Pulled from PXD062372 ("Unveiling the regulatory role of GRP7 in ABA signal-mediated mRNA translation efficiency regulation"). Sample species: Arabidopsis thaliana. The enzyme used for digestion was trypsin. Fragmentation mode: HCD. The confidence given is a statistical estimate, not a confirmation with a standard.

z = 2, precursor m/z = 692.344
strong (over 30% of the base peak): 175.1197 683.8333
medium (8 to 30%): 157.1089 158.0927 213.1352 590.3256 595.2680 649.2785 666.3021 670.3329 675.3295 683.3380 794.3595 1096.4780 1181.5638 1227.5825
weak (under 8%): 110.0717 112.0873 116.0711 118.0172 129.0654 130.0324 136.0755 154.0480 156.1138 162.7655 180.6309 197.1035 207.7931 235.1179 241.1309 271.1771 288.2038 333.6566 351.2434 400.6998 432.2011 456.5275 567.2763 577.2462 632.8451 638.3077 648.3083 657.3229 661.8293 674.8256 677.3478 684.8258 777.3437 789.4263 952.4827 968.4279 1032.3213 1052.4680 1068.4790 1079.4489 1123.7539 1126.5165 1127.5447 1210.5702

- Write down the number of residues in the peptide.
  11 residues.

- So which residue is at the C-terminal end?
  Arginine [R].

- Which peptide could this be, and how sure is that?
  RTC[+71.0371]YAQSSQIR (prob. 90%)

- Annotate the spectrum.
  112.0873: imm(R-NH3)
136.0755: imm(Y)
157.1089: y1-H2O
158.0927: y1-NH3
175.1197: y1
241.1309: b2-NH3
271.1771: y2-NH3
288.2038: y2
333.6566: b5²⁺
432.2011: b3
577.2462: b4-H2O
590.3256: y5
595.2680: b4
638.3077: a5
649.2785: b5-NH3
666.3021: b5
683.3380: precursor-H2O²⁺
683.8333: precursor-NH3²⁺
777.3437: b6-NH3
789.4263: y7
794.3595: b6
952.4827: y8
968.4279: b8
1079.4489: b9-NH3
1096.4780: b9
1126.5165: y9
1210.5702: y10-NH3
1227.5825: y10